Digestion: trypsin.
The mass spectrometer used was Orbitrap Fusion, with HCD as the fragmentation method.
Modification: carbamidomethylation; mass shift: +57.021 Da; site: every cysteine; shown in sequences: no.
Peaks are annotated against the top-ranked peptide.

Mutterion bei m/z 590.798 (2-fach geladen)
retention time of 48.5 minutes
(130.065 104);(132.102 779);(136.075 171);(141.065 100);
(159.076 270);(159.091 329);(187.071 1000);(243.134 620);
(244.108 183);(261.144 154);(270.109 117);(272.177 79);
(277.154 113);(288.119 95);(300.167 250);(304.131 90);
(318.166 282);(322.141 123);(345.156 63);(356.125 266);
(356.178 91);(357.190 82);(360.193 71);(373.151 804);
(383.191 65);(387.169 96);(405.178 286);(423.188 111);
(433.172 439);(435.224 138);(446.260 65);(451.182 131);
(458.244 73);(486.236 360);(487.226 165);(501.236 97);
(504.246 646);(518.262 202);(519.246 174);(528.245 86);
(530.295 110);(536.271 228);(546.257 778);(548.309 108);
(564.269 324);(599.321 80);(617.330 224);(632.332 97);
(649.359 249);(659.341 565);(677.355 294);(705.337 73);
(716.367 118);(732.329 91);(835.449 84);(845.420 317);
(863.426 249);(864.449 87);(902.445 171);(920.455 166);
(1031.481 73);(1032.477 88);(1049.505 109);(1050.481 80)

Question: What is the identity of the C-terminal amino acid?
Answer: Residue: leucine or isoleucine (L/I).

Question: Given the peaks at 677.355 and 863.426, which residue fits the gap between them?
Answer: Delta = 186.071; match: tryptophan (W) (residue mass 186.079).

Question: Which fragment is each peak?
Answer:
ion	m/z
y1	132.102
y2	261.144
y3	318.166
y4	504.246
y5	617.330
b2	187.071
b3	288.119
b4	451.182
b5	564.269
b6	677.355
b7	863.426
b8	920.455
b9	1049.505
y2-H2O	243.134
y4-H2O	486.236
y5-H2O	599.321
b3-H2O	270.109
b4-H2O	433.172
b5-H2O	546.257
b6-H2O	659.341
b7-H2O	845.420
b8-H2O	902.445
b9-H2O	1031.481
a2	159.076
a4	423.188
a5	536.271
a6	649.359
int(WG)	244.108
int(YL)	277.154
int(GTY-H2O)	304.131
int(GTY)	322.141
int(LWG)	357.190
int(WGE)	373.151
int(GTYL)	435.224
imm Y	136.075
imm W	159.091
b9-H2O+i	1032.477

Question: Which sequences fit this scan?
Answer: EGTYLLWGEL
Confidence in the match: 99%

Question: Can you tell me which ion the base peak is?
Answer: That peak, m/z 187.071, is b2: the first 2 residues (EG), charge 1+.

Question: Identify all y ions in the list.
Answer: y1, y2, y3, y4 and y5.

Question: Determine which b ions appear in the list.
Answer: b2, b3, b4, b5, b6, b7, b8 and b9.

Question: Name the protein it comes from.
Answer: cysteine-S-conjugate beta-lyase (patB, A0A0D8FX10), residues 320 to 329.